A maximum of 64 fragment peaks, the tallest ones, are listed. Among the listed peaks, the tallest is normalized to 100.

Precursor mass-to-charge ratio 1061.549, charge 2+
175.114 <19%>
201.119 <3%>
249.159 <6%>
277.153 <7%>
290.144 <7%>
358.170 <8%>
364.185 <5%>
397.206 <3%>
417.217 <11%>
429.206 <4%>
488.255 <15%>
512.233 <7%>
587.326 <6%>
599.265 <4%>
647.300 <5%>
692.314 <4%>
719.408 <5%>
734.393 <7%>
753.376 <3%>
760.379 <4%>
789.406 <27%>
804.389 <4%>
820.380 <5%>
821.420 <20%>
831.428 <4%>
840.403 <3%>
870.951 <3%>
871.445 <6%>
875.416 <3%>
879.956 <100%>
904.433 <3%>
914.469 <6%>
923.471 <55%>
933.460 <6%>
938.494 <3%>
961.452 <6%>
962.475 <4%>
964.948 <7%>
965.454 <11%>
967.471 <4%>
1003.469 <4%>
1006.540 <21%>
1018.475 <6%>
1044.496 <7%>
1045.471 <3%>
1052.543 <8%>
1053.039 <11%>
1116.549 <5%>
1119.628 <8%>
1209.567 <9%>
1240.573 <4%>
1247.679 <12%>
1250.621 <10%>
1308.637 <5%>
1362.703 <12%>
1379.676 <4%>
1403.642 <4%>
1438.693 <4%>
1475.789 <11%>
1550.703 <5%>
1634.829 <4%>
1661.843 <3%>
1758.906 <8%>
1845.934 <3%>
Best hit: YLSPGELDQIK(cam)SFVAGGQR [probable]
Molecular formula: C94H148N26O30
Intensity explained: 67%
Backbone bonds with an ion: 13 of 18
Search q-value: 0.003
Residues whose order the peaks leave open: Y1-L2, G5-E6, G16-R19
Assigned peaks:
| m/z | ion |
|---|---|
| 879.96 | y16^2 |
| 923.47 | y17^2 |
| 1006.54 | y9 |
| 821.42 | y8 |
| 488.26 | y5 |
| 1247.68 | y11 |
| 1362.70 | y12 |
| 1053.04 | p-NH3^2 |
| 417.22 | y4 |
| 1475.79 | y13 |
| 1758.91 | y16 |
| 1052.54 | p-H2O^2 |
| 1119.63 | y10 |
| 512.23 | int(PGELD) |
| 277.15 | b2 |
| 734.39 | y7 |
| 871.45 | y16-NH3^2 |
| 587.33 | y6 |
| 249.16 | a2 |
| 914.47 | y17-H2O^2 |
| 1116.55 | b10 |
| 364.19 | b3 |
| 647.30 | b6 |
| 1003.47 | b9 |
| 831.43 | y15^2 |
| 760.38 | b7 |
| 804.39 | y8-NH3 |
| 1634.83 | b14 |
| 870.95 | y16-H2O^2 |
| 1661.84 | y15 |
| 875.42 | b8 |
| 1845.93 | y17 |
| 397.21 | int(PGEL) |

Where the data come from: Proteins were digested with trypsin. Peptides were fragmented with HCD and the spectra were recorded on Q Exactive.